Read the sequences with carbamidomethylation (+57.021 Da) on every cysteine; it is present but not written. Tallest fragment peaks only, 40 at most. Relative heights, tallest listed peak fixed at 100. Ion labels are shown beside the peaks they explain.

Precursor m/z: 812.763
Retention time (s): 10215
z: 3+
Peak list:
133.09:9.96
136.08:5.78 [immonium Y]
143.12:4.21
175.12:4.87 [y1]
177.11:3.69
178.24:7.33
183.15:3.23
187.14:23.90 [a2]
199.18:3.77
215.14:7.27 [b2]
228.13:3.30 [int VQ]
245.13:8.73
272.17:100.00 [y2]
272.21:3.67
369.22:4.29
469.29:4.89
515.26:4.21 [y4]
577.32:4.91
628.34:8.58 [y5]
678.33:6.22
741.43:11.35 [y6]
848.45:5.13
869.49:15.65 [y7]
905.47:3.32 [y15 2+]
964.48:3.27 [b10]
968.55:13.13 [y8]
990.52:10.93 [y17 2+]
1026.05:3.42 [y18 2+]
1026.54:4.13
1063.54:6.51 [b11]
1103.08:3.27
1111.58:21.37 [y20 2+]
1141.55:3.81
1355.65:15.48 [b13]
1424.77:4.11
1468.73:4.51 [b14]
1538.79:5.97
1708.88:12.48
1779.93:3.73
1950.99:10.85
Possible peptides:
1) TLGNAGIDLSVYELVQLIQDPR, carrying a sodium ion in place of a proton (+21.982 Da) at an undetermined site: about even
2) TLGNAGIDLSVYELVQIIQDPR and a sodium ion in place of a proton (+21.982 Da), position not fixed by the fragments: about even
Leucine and isoleucine cannot be told apart here.

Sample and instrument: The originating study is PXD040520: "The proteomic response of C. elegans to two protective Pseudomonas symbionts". Sample organism: Caenorhabditis elegans. Sample details: material: whole body; genotype: wild type; treatment: Pseudomonas lurida MYb11; time: 12 h post L4 (young adult); medium: peptone-free medium plates. Digestion enzyme: trypsin. The instrument was Orbitrap Fusion Lumos, and the fragmentation method was HCD.